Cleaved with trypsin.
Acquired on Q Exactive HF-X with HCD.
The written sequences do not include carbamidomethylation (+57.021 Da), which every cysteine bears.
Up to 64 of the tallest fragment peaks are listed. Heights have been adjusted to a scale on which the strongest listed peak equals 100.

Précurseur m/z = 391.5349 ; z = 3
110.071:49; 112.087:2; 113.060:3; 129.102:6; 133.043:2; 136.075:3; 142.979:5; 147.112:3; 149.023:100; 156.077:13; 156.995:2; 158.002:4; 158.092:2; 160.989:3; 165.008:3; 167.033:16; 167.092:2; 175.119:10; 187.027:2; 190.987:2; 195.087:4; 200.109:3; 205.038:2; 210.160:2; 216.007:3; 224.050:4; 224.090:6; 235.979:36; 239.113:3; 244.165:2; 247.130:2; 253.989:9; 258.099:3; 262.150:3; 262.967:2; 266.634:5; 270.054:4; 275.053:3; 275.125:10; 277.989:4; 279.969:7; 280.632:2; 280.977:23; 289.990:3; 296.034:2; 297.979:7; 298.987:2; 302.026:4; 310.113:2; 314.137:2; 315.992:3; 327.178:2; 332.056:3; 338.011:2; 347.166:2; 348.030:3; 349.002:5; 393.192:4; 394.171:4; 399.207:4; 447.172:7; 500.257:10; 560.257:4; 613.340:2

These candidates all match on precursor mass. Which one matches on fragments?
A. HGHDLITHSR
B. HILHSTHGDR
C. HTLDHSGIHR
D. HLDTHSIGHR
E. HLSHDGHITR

The peptide is HGHDLITHSR (A). Matched b and y fragment ions: 11 for A, 2 for B, 2 for C, 1 for D and 1 for E.

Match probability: 99%
Labelled peaks: 175.119: y1, 262.150: y2, 399.207: y3, 200.109: y3(2+), 500.257: y4, 613.340: y5, 195.087: b2, 447.172: b4, 224.090: b4(2+), 560.257: b5, 280.632: b5(2+), 158.092: y1-NH3, 314.137: b3-H2O, 167.092: a2, 310.113: int. GHD, 110.071: imm H, 112.087: imm R-NH3